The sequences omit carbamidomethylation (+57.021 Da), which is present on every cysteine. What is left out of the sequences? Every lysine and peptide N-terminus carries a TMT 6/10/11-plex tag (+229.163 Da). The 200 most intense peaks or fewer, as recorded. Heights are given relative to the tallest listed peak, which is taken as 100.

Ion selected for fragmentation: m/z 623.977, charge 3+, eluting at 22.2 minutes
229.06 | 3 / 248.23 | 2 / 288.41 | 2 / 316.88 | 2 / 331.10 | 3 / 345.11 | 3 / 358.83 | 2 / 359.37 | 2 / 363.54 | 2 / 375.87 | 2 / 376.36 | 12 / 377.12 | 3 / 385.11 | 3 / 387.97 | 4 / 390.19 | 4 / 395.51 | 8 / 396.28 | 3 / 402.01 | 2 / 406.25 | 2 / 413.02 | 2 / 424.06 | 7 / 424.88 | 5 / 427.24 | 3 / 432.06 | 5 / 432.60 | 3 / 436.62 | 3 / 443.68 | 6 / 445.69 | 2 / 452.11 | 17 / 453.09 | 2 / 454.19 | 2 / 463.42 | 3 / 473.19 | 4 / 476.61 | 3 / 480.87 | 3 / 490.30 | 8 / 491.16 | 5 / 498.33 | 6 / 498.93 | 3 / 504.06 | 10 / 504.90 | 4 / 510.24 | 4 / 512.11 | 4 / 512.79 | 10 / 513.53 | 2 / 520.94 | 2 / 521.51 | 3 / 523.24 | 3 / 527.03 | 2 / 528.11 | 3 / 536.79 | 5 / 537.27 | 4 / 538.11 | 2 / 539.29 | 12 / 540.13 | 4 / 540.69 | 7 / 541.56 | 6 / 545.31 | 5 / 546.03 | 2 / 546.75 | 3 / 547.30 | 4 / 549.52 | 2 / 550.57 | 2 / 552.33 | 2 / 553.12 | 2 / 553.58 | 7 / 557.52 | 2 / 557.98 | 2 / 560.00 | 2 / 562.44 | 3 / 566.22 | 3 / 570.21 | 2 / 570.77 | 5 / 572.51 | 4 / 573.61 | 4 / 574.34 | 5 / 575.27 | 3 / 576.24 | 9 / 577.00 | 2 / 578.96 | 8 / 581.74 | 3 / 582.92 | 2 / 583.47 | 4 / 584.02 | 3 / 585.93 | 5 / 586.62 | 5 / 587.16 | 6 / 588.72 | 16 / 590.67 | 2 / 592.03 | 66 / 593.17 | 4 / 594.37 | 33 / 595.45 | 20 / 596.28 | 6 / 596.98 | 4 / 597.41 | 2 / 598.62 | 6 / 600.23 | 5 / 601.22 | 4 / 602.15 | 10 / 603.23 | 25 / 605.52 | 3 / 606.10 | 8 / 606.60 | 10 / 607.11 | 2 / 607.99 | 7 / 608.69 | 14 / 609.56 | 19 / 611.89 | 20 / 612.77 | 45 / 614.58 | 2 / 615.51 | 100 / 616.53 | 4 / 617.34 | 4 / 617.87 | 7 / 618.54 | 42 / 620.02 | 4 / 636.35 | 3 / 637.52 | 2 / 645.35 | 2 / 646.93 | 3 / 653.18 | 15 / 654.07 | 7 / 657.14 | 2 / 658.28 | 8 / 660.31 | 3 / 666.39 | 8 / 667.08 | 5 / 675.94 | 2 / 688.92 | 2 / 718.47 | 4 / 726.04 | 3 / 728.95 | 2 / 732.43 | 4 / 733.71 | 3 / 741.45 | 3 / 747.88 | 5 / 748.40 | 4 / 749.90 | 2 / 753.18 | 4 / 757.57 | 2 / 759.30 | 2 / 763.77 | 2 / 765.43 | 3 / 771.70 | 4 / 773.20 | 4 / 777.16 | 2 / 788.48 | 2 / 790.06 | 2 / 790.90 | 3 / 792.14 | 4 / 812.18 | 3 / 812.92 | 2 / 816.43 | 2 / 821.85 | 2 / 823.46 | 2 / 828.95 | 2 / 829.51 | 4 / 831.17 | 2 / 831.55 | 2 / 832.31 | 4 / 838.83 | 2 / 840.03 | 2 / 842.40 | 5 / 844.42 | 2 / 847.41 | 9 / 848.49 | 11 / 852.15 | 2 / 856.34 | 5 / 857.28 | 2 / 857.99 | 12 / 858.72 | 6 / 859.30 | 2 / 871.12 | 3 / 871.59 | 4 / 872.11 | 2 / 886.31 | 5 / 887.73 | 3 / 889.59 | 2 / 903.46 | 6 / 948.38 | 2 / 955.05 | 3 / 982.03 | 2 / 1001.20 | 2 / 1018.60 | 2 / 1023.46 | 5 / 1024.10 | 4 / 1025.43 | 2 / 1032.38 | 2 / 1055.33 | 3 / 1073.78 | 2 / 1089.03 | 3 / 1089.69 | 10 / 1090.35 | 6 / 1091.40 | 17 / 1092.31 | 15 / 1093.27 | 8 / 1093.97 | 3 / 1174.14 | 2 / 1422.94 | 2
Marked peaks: y1 +K (376.36), y2 +Y (539.29), y3 +N (653.18), y5 +GH (847.41), b1 +C (390.19), b2 +N (504.06), b6 (886.31), b7 +H (1023.46), b9(2+) +GH (609.56), b2+i (504.90), y2+i (540.13), y3+i (654.07)
Putative peptide: CNNPNGHGHNYK (near certain, 99%)
Modifications: only the fixed ones | Molecular formula: C73[13C]8H122N24[15N]2O23S | Bonds covered: 7 of 11 | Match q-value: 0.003

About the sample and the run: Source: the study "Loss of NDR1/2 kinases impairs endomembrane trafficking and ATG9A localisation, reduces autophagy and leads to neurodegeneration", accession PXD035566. Species sampled: Mus musculus. Cleavage enzyme: trypsin. Recorded with CID fragmentation (instrument: Orbitrap Eclipse). Fragment tolerance: 0.5 m/z.